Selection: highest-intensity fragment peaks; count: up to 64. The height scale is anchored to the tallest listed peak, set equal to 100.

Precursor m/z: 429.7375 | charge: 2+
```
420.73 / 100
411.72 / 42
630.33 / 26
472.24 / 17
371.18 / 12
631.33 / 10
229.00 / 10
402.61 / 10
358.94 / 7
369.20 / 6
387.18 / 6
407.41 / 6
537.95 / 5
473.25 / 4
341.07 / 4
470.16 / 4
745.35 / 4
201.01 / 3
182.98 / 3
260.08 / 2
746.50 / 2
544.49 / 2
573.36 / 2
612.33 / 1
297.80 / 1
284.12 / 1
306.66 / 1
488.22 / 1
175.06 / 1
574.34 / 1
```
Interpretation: LDGTTPVR (99%)
Modified residues: none
Elemental formula: C36H63N11O13
Theoretical neutral mass: 857.4607 Da
Explained intensity: 69%
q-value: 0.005
Observed mass: 857.460 Da
Stretches of unproven order: G3-T4, P6-V7
Interpreted peaks: y1 at 175.06; a2 at 201.01; b2 at 229.00; b4-H2O at 369.20; y3 at 371.18; b4 at 387.18; precursor-H2O++ at 420.73; b5-H2O at 470.16; y4 at 472.24; y4 13C at 473.25; b5 at 488.22; y6-H2O at 612.33; y6 at 630.33; y6 13C at 631.33; y7 at 745.35

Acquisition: Sample: Homo sapiens. Recorded for this sample: strain: MCF-7; material: cells; extract: immunoprecipitate, in-gel trypsin digest. The protease here was trypsin. Low-resolution MS/MS; allow 0.5 m/z on fragment masses.